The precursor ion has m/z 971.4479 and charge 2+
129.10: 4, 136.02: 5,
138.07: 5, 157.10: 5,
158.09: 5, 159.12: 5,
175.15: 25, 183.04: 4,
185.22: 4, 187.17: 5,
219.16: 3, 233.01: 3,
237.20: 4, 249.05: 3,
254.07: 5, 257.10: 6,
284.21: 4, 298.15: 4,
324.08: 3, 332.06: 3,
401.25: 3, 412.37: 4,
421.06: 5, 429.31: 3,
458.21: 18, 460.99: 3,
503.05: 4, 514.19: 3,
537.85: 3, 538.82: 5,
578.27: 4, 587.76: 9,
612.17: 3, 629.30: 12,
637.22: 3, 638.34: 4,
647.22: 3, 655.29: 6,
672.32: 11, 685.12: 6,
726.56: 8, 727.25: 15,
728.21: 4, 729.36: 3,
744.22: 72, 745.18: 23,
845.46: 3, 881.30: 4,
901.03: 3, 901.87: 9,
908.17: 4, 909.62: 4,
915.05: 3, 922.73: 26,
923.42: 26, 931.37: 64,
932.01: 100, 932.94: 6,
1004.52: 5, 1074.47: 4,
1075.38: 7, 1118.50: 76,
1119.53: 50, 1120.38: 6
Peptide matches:
* RPSANCDPYAVT[Phospho]EAIVR | 98%
Elemental formula: C79H129N24O29PS
Error: -0.2 ppm
Explained intensity: 34%
Bond coverage: 8 of 16
Ions assigned:
- a1+, 129.10
- immonium Y, 136.02
- y1-H2O+, 157.10
- y1+, 175.15
- b2-NH3+, 237.20
- b2+, 254.07
- y2-NH3+, 257.10
- b3-NH3+, 324.08
- y4+, 458.21
- b11++, 587.76
- b6-NH3+, 612.17
- b6+, 629.30
- b7-NH3+, 727.25
- b7-NH3+ iso1, 728.21
- b7+, 744.22
- b7+ iso1, 745.18
- precursor-H3PO4++, 922.73
- b9+, 1004.52
- b10+, 1075.38

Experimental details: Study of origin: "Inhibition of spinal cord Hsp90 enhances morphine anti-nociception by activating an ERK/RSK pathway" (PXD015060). The biological source of the sample is Mus musculus. Instrument = Orbitrap Fusion Lumos. MS2 resolution: low (0.5 m/z tolerance).